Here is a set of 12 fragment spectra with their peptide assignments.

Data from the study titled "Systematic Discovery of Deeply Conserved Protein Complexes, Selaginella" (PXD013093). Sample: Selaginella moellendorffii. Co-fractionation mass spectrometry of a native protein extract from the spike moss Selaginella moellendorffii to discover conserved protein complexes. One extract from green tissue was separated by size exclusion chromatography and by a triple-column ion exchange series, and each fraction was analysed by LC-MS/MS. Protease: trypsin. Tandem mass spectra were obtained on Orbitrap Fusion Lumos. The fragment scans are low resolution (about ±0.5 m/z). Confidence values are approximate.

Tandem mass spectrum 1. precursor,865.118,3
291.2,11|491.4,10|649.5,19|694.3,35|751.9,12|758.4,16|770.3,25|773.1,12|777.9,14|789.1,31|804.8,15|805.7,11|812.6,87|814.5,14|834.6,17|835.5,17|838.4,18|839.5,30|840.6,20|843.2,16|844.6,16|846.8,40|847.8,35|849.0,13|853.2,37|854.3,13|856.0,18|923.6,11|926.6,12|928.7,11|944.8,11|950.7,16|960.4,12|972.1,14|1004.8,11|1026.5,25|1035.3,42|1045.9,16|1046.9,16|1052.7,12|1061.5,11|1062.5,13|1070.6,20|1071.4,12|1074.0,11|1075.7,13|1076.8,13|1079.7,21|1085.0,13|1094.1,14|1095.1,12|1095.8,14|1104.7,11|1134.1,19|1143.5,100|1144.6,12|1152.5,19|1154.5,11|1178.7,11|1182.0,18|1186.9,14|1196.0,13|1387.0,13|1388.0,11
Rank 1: AVAVLAGTGVSGVVSFVEDGEGTTVSGK
Certainty: firm
Other possibilities: nothing close
PTMs: none
From protein: Superoxide dismutase [Cu-Zn] (SELMODRAFT_271798, D8RT63)
Ions assigned:
ion	m/z
b25-H2O(2+)	1143.5
y22(2+)	1035.3
b10	839.5
y11	1079.7
y23(2+)	1070.6
b10 13C	840.6
y7	649.5
b25(2+)	1152.5
b14	1182.0
y9	835.5
y17(2+)	834.6
y10	950.7
b17(2+)	758.4
b26-H2O(2+)	1186.9
b26(2+)	1196.0
b11	926.6
y12	1178.7
y3	291.2
y5	491.4

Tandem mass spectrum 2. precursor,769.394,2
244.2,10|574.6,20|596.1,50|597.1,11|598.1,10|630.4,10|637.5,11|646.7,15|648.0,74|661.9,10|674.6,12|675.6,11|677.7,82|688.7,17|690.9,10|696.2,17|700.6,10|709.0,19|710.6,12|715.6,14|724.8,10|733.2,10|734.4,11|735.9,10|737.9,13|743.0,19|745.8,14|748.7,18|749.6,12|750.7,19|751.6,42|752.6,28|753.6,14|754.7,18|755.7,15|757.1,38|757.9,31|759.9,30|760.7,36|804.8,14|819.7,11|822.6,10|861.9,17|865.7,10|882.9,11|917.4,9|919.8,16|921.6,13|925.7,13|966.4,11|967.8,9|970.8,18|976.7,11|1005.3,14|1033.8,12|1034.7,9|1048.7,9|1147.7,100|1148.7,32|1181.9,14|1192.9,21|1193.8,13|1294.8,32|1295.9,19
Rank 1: VFVSDEFDELLPK
Certainty: good
Other possibilities: nothing close
PTMs: none
Ions assigned:
ion	m/z
b6	677.7
p-H2O(2+)	760.7
b11	1294.8
y10	1192.9
b11 13C	1295.9
y7	861.9
y11(2+)	646.7
b10	1181.9
b8-H2O	921.6
y10 13C	1193.8
y2	244.2

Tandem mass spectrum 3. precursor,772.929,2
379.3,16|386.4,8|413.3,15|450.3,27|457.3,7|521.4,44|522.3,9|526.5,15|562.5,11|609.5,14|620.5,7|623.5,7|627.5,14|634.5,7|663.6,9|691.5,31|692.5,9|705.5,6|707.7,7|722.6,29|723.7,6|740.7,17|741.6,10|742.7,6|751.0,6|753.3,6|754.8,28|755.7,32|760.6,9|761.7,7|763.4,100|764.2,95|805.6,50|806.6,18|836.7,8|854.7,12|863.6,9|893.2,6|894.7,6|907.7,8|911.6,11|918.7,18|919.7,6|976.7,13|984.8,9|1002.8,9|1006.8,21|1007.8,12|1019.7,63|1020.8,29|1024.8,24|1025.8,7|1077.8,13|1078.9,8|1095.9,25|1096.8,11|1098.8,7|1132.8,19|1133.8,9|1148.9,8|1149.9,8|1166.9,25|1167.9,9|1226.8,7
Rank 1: DALLITINGIAAGM(ox)R
Certainty: firm
Other possibilities: nothing close
PTMs: oxidation on M14
Ions assigned:
ion	m/z
y10	1019.7
y8	805.6
y5	521.4
y7	691.5
y10 13C	1020.8
b7-H2O	722.6
y4	450.3
b12	1166.9
b11	1095.9
b10	1024.8
b10-H2O	1006.8
y11	1132.8
y9	918.7
y8 13C	806.6
b7	740.7
y3	379.3
b4	413.3
b5	526.5
b6-H2O	609.5
b6	627.5
b11-H2O	1077.8
b10-H2O 13C	1007.8
b8	854.7
b9	911.6
b11 13C	1096.8
b7 13C	741.6
y11 13C	1133.8
y7 13C	692.5
b12 13C	1167.9
y5 13C	522.3
b8-H2O	836.7
b12-H2O	1148.9
b10 13C	1025.8
y6	634.5
y12(2+)	623.5
b9-NH3	894.7
y9 13C	919.7

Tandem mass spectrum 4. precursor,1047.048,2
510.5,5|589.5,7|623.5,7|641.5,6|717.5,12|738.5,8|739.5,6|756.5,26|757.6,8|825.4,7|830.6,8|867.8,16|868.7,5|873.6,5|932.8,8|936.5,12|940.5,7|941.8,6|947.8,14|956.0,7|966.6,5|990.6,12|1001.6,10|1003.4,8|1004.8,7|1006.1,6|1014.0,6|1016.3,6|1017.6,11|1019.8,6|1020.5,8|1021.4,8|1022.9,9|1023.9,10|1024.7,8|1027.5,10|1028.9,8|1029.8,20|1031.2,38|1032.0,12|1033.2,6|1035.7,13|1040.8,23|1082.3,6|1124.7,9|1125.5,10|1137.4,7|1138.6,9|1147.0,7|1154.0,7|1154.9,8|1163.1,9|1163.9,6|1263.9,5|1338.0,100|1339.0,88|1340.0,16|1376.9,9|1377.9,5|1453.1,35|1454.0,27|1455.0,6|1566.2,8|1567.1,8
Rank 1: EAAQQLDPSLPLLQDADLR
Certainty: good
Other possibilities: nothing close
PTMs: none
Ions assigned:
ion	m/z
y12	1338.0
y12 13C	1339.0
y13	1453.1
y13 13C	1454.0
b7	756.5
y9	1040.8
b10-H2O	1035.7
y6	717.5
b13	1376.9
y14	1566.2
b7 13C	757.6
b7-H2O	738.5
y7	830.6
y14 13C	1567.1
y5	589.5
b9	940.5
b6-H2O	623.5
b6	641.5
b5-H2O	510.5
b13 13C	1377.9
b12	1263.9

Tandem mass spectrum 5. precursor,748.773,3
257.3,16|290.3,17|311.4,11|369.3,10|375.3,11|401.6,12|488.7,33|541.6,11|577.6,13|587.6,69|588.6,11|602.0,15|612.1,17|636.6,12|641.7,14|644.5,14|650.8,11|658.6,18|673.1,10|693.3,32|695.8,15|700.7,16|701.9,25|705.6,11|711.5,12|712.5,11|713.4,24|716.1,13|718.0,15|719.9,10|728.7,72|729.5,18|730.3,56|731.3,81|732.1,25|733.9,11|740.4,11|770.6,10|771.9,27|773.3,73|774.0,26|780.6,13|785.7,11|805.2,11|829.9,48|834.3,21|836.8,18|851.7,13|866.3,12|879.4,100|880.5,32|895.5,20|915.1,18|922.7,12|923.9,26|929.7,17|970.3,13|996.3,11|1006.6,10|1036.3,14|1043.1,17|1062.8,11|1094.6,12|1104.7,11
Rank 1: GPQPADAELPLLLSAALVSLLR
Certainty: good
Other possibilities: nothing close
PTMs: none
Ions assigned:
ion	m/z
b18(2+)	879.4
y14-H2O(2+)	731.3
b16(2+)	773.3
b15-H2O(2+)	728.7
y5	587.6
b17(2+)	829.9
y4	488.7
b14-H2O(2+)	693.3
y7	771.9
b13(2+)	658.6
y9	929.7
y6	700.7
b12(2+)	602.0
b19(2+)	922.7
y21(2+)	1094.6
y3	401.6
y14(2+)	740.4
y5 13C	588.6

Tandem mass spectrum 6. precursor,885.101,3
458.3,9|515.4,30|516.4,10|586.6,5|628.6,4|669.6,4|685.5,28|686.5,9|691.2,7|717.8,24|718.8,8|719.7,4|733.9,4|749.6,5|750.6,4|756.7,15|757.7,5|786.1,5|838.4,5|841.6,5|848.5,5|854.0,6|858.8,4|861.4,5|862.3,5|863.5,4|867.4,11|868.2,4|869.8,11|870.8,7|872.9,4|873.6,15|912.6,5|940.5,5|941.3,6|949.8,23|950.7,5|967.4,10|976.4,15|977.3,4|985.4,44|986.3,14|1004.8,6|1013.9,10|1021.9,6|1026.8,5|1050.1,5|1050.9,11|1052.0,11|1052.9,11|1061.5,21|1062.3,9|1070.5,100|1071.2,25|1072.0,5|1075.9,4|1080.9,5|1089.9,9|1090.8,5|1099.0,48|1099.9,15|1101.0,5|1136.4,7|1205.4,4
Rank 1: DSSVRPTEGFAFSTSSQIAGLGPDAR
Certainty: good
Other possibilities: nothing close
PTMs: none
Ions assigned:
ion	m/z
b21(2+)	1070.5
b19(2+)	985.4
y5	515.4
y7	685.5
b18(2+)	949.8
b21-H2O(2+)	1061.5
y8	756.7
y9	869.8
b20(2+)	1013.9
y5 13C	516.4
b22-H2O(2+)	1089.9
y7 13C	686.5
y4	458.3
y9 13C	870.8
y8 13C	757.7
b9-NH3	912.6
y6	628.6

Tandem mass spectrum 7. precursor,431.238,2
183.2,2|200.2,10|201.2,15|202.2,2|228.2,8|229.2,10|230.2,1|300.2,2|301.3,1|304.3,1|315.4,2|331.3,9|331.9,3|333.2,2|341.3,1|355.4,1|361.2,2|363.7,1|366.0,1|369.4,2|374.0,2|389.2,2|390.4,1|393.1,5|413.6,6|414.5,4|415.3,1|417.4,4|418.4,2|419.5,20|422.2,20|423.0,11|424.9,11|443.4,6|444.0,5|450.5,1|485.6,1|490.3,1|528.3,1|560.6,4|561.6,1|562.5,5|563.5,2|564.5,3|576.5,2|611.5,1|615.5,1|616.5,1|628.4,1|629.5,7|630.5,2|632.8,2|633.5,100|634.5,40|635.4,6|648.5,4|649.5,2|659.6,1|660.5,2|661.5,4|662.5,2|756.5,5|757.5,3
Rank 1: DIANTLSK
Certainty: good
Other possibilities: nothing close
PTMs: none
From protein: Prohibitin (SELMODRAFT_144735, D8QQF5)
Ions assigned:
ion	m/z
y6	633.5
y6 13C	634.5
p-H2O(2+)	422.2
a2	201.2
b2	229.2
y5	562.5
y7(2+)	374.0
y5 13C	563.5

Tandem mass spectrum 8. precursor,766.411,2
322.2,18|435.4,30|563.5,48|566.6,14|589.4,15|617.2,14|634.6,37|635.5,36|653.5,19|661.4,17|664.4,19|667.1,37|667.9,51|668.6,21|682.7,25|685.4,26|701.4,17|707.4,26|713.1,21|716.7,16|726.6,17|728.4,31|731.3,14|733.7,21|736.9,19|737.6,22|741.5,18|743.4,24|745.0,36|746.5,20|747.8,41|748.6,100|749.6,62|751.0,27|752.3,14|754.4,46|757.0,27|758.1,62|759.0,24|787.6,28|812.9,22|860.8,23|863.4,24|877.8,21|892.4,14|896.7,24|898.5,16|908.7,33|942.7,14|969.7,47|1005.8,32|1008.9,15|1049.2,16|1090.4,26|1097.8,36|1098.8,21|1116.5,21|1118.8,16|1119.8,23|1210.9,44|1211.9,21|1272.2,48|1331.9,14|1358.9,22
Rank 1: ANEVLEELAQIFR
Certainty: firm
Other possibilities: nothing close
PTMs: none
Ions assigned:
ion	m/z
y4	563.5
b9	969.7
b11	1210.9
y6	747.8
y5	634.6
b10	1097.8
y8	1005.8
y3	435.4
b11 13C	1211.9
b10 13C	1098.8
y2	322.2
y9	1118.8
b8	898.5
y12(2+)	731.3

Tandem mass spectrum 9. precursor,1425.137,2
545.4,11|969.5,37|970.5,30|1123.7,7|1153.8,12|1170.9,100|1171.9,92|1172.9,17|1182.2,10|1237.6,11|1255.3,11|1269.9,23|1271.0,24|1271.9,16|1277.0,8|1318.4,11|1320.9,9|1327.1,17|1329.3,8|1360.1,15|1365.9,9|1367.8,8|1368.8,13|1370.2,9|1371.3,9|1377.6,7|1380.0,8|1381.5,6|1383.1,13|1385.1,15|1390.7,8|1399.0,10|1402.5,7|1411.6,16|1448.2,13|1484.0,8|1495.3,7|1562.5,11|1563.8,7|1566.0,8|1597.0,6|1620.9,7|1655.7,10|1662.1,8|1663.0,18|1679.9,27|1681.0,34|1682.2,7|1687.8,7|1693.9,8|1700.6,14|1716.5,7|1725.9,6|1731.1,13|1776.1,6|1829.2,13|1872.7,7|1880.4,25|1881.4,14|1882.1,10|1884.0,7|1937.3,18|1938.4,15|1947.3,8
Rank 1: WGDAEDDDYGLEDVVPSTQIVGPDEK
Certainty: good
Other possibilities: nothing close
PTMs: none
From protein: Eukaryotic translation initiation factor 3 subunit G (SELMODRAFT_269321, D8SWT6)
Ions assigned:
ion	m/z
y11	1170.9
y11 13C	1171.9
b15 13C	1681.0
b15	1679.9
y12	1269.9
y13	1368.8
y11-NH3	1153.8
y5	545.4
b11	1237.6
y14	1484.0
b15-H2O	1662.1
y16	1725.9

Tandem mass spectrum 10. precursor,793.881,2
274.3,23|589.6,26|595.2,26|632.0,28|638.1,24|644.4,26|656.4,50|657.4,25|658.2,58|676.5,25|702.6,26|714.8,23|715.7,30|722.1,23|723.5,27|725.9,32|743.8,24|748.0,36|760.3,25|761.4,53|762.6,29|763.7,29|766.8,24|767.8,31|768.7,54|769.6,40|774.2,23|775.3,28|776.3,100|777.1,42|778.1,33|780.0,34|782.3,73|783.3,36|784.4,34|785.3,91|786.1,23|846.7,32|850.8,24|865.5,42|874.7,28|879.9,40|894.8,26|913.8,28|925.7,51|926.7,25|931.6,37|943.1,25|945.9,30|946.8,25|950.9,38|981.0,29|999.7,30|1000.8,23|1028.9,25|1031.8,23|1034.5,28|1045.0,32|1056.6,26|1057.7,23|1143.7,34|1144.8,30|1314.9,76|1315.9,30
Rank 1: GTWVSMGVLSDGSYK
Certainty: good
Other possibilities: nothing close
PTMs: none
Ions assigned:
ion	m/z
p-H2O(2+)	785.3
y9	925.7
y6	656.4
b9	931.6
y11	1143.7
y11 13C	1144.8
y10	1056.6
b6-H2O	644.4
y9 13C	926.7
y6 13C	657.4

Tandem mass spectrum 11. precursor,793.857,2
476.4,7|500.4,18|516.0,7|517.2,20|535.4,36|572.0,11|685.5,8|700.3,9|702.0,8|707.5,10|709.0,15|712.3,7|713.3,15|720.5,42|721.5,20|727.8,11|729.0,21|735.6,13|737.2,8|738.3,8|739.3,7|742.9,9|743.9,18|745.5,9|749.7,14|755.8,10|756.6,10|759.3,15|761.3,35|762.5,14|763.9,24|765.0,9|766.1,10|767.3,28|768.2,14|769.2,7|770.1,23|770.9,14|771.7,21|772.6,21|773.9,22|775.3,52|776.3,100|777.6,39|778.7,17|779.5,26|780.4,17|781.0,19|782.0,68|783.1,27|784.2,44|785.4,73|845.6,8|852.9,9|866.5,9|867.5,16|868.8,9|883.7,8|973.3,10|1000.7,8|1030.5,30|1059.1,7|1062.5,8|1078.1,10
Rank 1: AVQEEM(ox)YPPESYK
Certainty: good
Other possibilities: nothing close
PTMs: oxidation on M6
From protein: Uncharacterized protein (SELMODRAFT_442322, D8RSI1)
Ions assigned:
ion	m/z
y6	720.5
y8	1030.5
y6 13C	721.5
b7	867.5
y11(2+)	709.0
y8(2+)	516.0

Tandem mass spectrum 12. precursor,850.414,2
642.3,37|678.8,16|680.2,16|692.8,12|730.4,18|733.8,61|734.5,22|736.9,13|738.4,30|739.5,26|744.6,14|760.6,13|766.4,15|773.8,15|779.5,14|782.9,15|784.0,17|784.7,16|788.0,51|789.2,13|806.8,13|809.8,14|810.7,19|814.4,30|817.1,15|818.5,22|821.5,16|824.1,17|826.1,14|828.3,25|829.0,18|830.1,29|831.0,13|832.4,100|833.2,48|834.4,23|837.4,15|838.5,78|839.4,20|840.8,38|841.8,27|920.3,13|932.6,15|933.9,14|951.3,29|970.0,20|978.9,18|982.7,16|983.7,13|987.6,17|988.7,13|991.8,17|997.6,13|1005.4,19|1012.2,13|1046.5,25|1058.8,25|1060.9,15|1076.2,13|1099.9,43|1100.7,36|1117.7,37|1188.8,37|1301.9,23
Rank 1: DGILLAADM(ox)AASYGSTK
Certainty: good
Other possibilities: nothing close
PTMs: oxidation on M9
Ions assigned:
ion	m/z
y6	642.3
y11	1117.7
y12	1188.8
y10	1046.5
b11	1058.8
y13	1301.9
b10	987.6
b10 13C	988.7